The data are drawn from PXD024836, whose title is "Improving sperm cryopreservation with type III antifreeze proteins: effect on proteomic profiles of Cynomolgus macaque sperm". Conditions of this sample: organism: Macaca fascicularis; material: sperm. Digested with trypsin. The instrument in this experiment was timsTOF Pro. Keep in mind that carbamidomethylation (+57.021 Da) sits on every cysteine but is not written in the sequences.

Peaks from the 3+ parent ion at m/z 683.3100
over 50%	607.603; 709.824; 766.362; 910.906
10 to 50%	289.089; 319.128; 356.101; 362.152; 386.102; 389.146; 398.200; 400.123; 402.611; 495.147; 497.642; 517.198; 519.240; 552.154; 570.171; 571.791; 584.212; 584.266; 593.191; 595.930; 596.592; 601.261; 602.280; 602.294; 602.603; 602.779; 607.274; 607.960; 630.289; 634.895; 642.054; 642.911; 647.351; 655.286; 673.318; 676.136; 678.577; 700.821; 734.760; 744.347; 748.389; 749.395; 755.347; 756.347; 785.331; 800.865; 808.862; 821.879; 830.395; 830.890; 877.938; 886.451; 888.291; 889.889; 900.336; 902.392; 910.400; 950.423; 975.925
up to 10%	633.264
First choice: VECQISQCGTHTVCQLK
Match confidence: fairly confident
Calculated monoisotopic mass: 2046.9285 Da
Precursor mass error: -9.9 ppm
Bonds covered: 7 of 16
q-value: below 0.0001
Measured neutral mass: 2046.908 Da
Order not shown by the fragments: V1-E2, S6-Q7, C8-H11, V13-K17
Peak identities:
389.146	b(3)
517.198	b(4)
602.280	y(10)^2+
602.294	a(5)
607.274	y(15)^3+
630.289	b(5)
647.351	y(5)
700.821	y(12)-H2O^2+
709.824	y(12)^2+
748.389	y(6)
766.362	y(13)^2+
821.879	y(14)-NH3^2+
830.395	y(14)^2+
830.890	y(14)^2+ isotope
910.400	y(15)^2+
910.906	y(15)^2+ isotope